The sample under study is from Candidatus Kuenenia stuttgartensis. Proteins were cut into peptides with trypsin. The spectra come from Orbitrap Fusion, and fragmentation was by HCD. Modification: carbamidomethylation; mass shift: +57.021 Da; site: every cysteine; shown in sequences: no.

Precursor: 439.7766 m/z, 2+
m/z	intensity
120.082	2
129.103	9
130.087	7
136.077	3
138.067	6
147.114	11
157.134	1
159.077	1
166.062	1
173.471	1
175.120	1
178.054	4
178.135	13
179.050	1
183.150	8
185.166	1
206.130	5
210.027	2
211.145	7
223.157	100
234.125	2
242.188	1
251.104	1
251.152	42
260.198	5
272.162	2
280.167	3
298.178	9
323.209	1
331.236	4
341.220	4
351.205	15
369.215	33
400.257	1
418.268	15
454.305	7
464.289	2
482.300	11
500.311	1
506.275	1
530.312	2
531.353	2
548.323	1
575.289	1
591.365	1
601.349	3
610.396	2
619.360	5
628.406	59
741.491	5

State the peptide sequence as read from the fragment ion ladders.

Precursor m/z = 439.7766, charge = 2+, neutral mass = 877.539 Da.

Here is the y series, read from the C-terminus and starting from water plus a proton (19.018):
y1 147.114: +128.096 = K
y2 260.198: +113.084 = L/I
y3 331.236: +71.038 = A
y4 418.268: +87.032 = S
y5 531.353: +113.085 = L/I
y6 628.406: +97.053 = P
y7 741.491: +113.085 = L/I
Last y ion to whole peptide (MH+): 137.05 = H

b ions: N-terminus first, starting mass one proton (1.007):
b2 251.152: +250.145 = a gap that fits H + L/I (order open)
b? 548.323: +297.171 = a gap, left open
b? 619.360: +71.037 = A
From the last b ion up to MH+ less water: 241.18 = a gap that fits K + L/I (order open)

The matched peptide is HIPISAIK, calculated mass 877.539 Da. These steps cannot tell L from I.

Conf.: near certain
Peak assignments: 147.11 y1; 260.20 y2; 331.24 y3; 418.27 y4; 531.35 y5; 628.41 y6; 741.49 y7; 251.15 b2; 548.32 b5; 619.36 b6; 129.10 y1-H2O; 130.09 y1-NH3; 242.19 y2-H2O; 400.26 y4-H2O; 610.40 y6-H2O; 530.31 b5-H2O; 601.35 b6-H2O; 223.16 a2; 591.37 a6; 159.08 int(SA); 183.15 int(IP-CO); 211.15 int(IP); 272.16 int(ISA); 280.17 int(PIS-H2O); 298.18 int(PIS); 369.22 int(PISA); 482.30 int(PISAI)